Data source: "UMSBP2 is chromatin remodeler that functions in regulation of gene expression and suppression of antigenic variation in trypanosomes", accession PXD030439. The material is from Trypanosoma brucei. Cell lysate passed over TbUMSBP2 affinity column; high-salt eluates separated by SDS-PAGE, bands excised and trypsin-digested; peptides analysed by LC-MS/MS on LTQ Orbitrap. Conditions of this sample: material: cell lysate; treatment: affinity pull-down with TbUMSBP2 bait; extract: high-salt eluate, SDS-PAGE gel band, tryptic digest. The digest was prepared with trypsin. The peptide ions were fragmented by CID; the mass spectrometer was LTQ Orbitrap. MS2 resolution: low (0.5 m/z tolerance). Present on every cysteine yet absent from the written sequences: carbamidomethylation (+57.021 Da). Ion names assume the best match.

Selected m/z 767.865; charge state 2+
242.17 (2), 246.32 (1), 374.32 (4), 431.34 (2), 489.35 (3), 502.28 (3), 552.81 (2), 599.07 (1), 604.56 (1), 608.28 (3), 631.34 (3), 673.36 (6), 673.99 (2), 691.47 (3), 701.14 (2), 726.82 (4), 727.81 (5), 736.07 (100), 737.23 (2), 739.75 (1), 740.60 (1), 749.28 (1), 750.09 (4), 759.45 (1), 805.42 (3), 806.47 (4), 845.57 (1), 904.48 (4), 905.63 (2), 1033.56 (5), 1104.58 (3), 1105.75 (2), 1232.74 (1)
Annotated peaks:
m/z 374.32: y3
m/z 489.35: y4
m/z 691.47: y6
m/z 805.42: y7
m/z 904.48: y8
m/z 1033.56: y9
m/z 1104.58: y10
m/z 431.34: b3
m/z 502.28: b4
m/z 631.34: b5
m/z 905.63: y8 13C
m/z 1105.75: y10 13C
Sequences that fit:
#1 [+42.0106]-M[+15.9949]LQAEVNSDDKAR (prob. 99%)
Formula: C61H103N19O25S
Share of listed intensity explained: 20%
Species: Trypanosoma brucei
Observed mass: 1533.715 Da
Stretches of unproven order: M1-Q3, S8-D9, K11-R13